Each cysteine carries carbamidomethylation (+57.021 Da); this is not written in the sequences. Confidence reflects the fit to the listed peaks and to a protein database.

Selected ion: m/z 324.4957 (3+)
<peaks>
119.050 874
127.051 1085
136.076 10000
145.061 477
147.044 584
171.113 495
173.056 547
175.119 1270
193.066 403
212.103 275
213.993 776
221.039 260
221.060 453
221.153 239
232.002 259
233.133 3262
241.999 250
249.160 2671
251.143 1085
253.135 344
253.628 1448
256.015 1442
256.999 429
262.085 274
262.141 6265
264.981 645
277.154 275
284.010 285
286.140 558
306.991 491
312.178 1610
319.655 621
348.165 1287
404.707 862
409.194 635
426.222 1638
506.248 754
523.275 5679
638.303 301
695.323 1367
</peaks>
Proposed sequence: YLGDPNHR
Certainty: 99%
Formula: C42H62N14O13 | Error: +3.3 ppm | Bond coverage: 7 of 7 | Taxon: Homo sapiens | Observed mass: 970.465 Da
Peaks accounted for:
<peaks>
119.050 874 <?>
127.051 1085 <?>
136.076 10000 <Imm-Y>
145.061 477 <int. GD-CO>
147.044 584 <?>
171.113 495 <int. LG>
173.056 547 <int. GD>
175.119 1270 <y1>
193.066 403 <?>
212.103 275 <int. PN>
213.993 776 <?>
221.039 260 <?>
221.060 453 <?>
221.153 239 <?>
232.002 259 <?>
233.133 3262 <?>
241.999 250 <?>
249.160 2671 <a2>
251.143 1085 <?>
253.135 344 <?>
253.628 1448 <y4-NH3^2>
256.015 1442 <?>
256.999 429 <?>
262.085 274 <?>
262.141 6265 <y4^2>
264.981 645 <?>
277.154 275 <b2>
284.010 285 <?>
286.140 558 <int. LGD>
306.991 491 <?>
312.178 1610 <y2>
319.655 621 <y5^2>
348.165 1287 <y6^2>
404.707 862 <y7^2>
409.194 635 <y3-NH3>
426.222 1638 <y3>
506.248 754 <y4-NH3>
523.275 5679 <y4>
638.303 301 <y5>
695.323 1367 <y6>
</peaks>

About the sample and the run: Taxon: Homo sapiens. Digestion: trypsin. Fragmentation method: HCD.